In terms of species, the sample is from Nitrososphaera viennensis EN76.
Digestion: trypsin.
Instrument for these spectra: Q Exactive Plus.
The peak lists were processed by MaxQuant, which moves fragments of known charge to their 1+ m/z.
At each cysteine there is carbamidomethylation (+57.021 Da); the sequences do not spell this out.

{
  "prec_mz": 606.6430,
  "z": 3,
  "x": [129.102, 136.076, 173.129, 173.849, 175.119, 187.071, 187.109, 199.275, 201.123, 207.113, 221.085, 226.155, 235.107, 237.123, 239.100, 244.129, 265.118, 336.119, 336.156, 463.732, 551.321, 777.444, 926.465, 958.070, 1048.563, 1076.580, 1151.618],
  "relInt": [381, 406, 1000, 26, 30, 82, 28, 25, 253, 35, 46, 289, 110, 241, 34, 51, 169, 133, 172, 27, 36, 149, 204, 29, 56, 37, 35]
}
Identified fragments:
173.129 a2
136.076 imm(Y)
226.155 internal PK
201.123 b2
237.123 internal TY-CO
926.465 y8
336.156 internal TYA
265.118 internal TY
235.107 internal YA
244.129 internal DK
551.321 internal PKPID
207.113 internal YA-CO
1151.618 y10
239.100 y2
463.732 y8++
Suggested sequence: SLTYAMPKPIDKSFYG 0.90
Elemental formula: C85H128N18O24S; Mass error: +0.1 ppm; Matched intensity: 75%; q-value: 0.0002; Taxon: Nitrososphaera viennensis; Stretches of unproven order: S1-L2, T3-M6, P7-K8, P9-F14, Y15-G16